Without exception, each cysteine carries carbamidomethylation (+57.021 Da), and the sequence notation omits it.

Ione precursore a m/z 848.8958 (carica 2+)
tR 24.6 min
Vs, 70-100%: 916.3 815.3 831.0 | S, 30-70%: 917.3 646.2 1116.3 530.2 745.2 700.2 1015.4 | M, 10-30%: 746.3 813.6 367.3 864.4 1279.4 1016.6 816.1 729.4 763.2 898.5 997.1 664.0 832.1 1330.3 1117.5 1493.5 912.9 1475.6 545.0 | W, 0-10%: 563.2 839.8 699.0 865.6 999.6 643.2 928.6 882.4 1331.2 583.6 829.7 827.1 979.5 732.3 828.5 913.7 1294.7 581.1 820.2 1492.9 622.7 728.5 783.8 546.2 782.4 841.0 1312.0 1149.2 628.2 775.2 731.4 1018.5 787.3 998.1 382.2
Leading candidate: ESGGSYTVTN[Deamidated]GIYYGK (confidence 0.99)
Molecular formula: C75H109N17O28; Error: +8.4 ppm; Matched intensity: 59%; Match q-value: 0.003; Taxon: Lactiplantibacillus plantarum; Residues whose order the peaks leave open: E1-S5, G15-K16
Assigned peaks: 367.3 = y3; 530.2 = y4; 563.2 = b6-H2O; 581.1 = b6; 643.2 = y5; 664.0 = b7-H2O; 700.2 = y6; 763.2 = b8-H2O; 815.3 = y7; 816.1 = y7 isotope; 839.8 = prec-H2O^2; 864.4 = b9-H2O; 865.6 = b9-H2O isotope; 882.4 = b9; 916.3 = y8; 917.3 = y8 isotope; 997.1 = b10; 998.1 = b10 isotope; 1015.4 = y9; 1016.6 = y9 isotope; 1116.3 = y10; 1279.4 = y11; 1330.3 = b13; 1331.2 = b13 isotope; 1475.6 = b14-H2O; 1493.5 = b14

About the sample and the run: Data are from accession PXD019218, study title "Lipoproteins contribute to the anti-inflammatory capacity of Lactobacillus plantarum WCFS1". Material from Lactiplantibacillus plantarum WCFS1 was analysed. Experimental condition: strain: WCFS1; material: culture supernatant proteins; medium: chemically defined medium; extract: TCA precipitation, SDS-PAGE gel slices; genotype: wild type; fraction: gel slice 3. Protease for the digest: trypsin. Measured on LTQ Orbitrap (CID). Fragment masses are of low resolution, good to about 0.5 m/z.